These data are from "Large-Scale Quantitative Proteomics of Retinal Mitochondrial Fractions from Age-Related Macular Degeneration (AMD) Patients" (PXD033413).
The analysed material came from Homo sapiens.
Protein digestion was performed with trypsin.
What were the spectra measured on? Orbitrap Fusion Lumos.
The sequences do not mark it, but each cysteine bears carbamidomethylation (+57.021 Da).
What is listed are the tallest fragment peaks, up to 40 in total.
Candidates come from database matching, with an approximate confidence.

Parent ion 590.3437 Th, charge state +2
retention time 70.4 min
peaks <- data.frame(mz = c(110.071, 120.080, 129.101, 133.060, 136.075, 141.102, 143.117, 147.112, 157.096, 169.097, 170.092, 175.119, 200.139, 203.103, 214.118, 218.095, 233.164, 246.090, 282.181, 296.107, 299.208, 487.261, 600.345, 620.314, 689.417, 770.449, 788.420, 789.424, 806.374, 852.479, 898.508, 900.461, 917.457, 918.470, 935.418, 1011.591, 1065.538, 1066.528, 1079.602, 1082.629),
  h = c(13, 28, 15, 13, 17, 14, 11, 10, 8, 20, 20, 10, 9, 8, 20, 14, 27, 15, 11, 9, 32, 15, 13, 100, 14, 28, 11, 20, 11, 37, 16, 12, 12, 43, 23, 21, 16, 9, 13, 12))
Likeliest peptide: PALQGLLGPGTR (99%)
Modified residues: none | Molecular formula: C52H90N16O15 | Error: -3.6 ppm | Cleavages seen: 7 of 11 | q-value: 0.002 | From protein: Peroxisomal ATPase PEX6 (PEX6, Q13608) | Organism: Homo sapiens
Assigned peaks: 141.102 a2+ | 169.097 b2+ | 175.119 y1+ | 282.181 b3+ | 487.261 y5+ | 600.345 y6+ | 770.449 y8+ | 898.508 y9+ | 1011.591 y10+ | 1082.629 y11+